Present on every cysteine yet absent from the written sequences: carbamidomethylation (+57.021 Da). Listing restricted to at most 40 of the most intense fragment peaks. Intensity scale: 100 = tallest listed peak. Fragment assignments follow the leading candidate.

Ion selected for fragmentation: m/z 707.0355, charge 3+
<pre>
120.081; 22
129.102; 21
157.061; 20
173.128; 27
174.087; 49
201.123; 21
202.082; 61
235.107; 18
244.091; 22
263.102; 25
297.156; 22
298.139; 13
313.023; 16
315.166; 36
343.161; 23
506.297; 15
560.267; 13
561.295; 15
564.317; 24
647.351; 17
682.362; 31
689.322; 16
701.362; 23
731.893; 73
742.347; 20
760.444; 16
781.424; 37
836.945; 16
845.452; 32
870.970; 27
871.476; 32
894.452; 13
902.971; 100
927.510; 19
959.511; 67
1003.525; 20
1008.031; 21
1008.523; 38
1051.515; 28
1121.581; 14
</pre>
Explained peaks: 129.10: y1-H2O; 173.13: internal SL-CO; 174.09: a2; 201.12: internal SL; 202.08: b2; 244.09: internal DQ; 297.16: b3-H2O; 298.14: b3-NH3; 315.17: b3; 343.16: internal DQV; 561.30: y9²⁺; 682.36: y11²⁺; 701.36: p-NH3³⁺; 731.89: y12²⁺; 760.44: y6; 781.42: y13²⁺; 836.95: y14-NH3²⁺; 845.45: y14²⁺; 870.97: y15-CH4SO²⁺; 871.48: y15-CH4SO²⁺ isotope; 894.45: y15-NH3²⁺; 902.97: y15²⁺; 927.51: y16-CH4SO²⁺; 959.51: y16²⁺; 1121.58: y9
Ranked matches:
  NSLDQVVLEVM[+15.9949]DKVKEEK [90%]
Modified residues: oxidation on M11
Error: -1.5 ppm
Explained intensity: 72%
Backbone bonds with an ion: 8 of 17
Source protein: Protein TESPA1 (TESPA1, A2RU30)
Taxon: Homo sapiens
Precursor neutral mass: 2118.085 Da

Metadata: organism=Homo sapiens. The proteins underwent trypsin digestion. For these spectra the fragmentation method was HCD.